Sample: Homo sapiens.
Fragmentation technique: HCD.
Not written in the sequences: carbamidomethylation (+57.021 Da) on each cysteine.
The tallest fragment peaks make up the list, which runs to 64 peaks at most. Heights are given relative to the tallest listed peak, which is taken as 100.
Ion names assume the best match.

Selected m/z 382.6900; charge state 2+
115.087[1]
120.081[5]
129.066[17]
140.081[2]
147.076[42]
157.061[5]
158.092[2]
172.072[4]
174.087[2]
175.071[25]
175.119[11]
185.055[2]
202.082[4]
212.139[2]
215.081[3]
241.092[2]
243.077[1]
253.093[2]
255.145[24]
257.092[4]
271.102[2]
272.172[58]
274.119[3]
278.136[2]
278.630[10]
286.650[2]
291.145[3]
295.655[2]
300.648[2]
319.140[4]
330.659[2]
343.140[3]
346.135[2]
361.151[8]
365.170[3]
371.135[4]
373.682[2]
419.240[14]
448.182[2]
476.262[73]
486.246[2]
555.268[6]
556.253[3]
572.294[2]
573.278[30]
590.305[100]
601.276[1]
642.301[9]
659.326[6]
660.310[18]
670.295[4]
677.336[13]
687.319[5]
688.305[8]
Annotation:
175.12 y1 +R
272.17 y2 +P
419.24 y3 +F
476.26 y4 +G
590.31 y5 +N
295.66 y5++
677.34 y6 +S
175.07 b2 +SS
346.14 b4 +NG
158.09 y1-NH3
255.15 y2-NH3
573.28 y5-NH3
659.33 y6-H2O
660.31 y6-NH3
330.66 y6-NH3++
157.06 b2-H2O
271.10 b3-H2O
147.08 a2
373.68 precursor-H2O++
172.07 internal NG
174.09 internal SN-CO
202.08 internal SN
319.14 internal NGF
120.08 imm. F
First choice: SSNGFPR (very strong)
Explained intensity: 79% | Cleavages seen: 6 of 6 | Residues whose order the peaks leave open: none